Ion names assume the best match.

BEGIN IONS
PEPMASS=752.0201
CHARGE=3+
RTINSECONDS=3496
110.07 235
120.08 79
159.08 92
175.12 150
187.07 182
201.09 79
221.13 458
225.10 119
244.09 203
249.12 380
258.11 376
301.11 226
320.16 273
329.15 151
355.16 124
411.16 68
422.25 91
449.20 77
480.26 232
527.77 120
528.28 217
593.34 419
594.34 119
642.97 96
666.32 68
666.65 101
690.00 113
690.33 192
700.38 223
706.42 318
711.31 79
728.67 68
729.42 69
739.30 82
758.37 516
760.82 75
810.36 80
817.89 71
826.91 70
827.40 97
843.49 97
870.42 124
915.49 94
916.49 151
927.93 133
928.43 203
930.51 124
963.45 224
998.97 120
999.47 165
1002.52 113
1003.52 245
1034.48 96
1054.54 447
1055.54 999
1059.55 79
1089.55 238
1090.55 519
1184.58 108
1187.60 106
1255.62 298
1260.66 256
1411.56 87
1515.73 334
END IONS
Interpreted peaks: 175.12 y1; 480.26 y4; 593.34 y5; 706.42 y6; 843.49 y7; 422.25 y7(2+); 930.51 y8; 1059.55 y9; 1515.73 y13; 758.37 y13(2+); 826.91 y14(2+); 870.42 y15(2+); 927.93 y16(2+); 963.45 y17(2+); 998.97 y18(2+); 666.32 y18(3+); 1034.48 y19(2+); 690.00 y19(3+); 187.07 b2; 258.11 b3; 329.15 b4; 739.30 b8; 1411.56 b14; 817.89 y14-H2O(2+); 159.08 a2; 711.31 a8; 411.16 internal-ADSH; 110.07 immonium H; 120.08 immonium F; 666.65 y18(3+)+i; 690.33 y19(3+)+i; 928.43 y16(2+)+i; 999.47 y18(2+)+i
Possible peptides:
1. ADAAADSHPTEEESHLISAFR [0.99]
Matched intensity: 45%; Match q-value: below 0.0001; Protein: DnaJ domain-containing protein (TGME49_226068, A0A125YK57); Residues: 278-298; Neutral mass: 2253.038 Da; Residues whose order the peaks leave open: A1-D2, P9-E12, S18-F20
Probable co-eluting peptide: TFAEPEQPDIEVK, 2+, precursor 751.87. Ions: 249.12 b2; 320.16 b3; 449.20 b4; 700.38 y6; 1054.54 y9

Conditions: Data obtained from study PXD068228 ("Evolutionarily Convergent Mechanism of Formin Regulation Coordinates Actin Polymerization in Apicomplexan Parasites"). Sample origin: Toxoplasma gondii ME49. Recorded for this sample: strain: ME49; extract: in-gel tryptic digest. Proteolytic enzyme: trypsin. Which instrument? Orbitrap Eclipse.